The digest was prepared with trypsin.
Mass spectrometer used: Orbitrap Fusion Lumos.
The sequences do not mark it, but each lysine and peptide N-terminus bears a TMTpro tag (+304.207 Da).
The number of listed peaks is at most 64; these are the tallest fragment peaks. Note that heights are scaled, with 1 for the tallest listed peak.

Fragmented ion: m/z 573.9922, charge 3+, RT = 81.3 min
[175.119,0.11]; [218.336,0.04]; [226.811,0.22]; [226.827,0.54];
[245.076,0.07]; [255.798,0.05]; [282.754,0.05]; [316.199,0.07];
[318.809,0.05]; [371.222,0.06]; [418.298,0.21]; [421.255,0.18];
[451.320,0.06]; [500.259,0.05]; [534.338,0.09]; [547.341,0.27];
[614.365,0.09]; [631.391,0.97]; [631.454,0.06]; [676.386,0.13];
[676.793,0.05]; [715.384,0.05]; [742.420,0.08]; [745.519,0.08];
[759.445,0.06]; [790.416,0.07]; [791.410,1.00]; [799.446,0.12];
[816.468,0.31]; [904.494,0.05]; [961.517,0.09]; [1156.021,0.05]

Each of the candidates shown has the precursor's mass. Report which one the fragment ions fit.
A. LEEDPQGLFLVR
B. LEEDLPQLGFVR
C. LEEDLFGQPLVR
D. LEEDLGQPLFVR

LEEDLGQPLFVR, choice D. A count of matched b and y ions gives 6 for A, 8 for B, 7 for C and 13 for D.

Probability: 99%
Explained peaks: 791.410 (b4); 631.391 (y5); 816.468 (y7); 547.341 (b2); 418.298 (b1); 421.255 (y3); 676.386 (b3); 799.446 (y7-NH3); 175.119 (y1); 534.338 (y4); 961.517 (b6); 614.365 (y5-NH3); 742.420 (y6-NH3); 245.076 (int(ED)); 316.199 (y5++); 759.445 (y6); 904.494 (b5)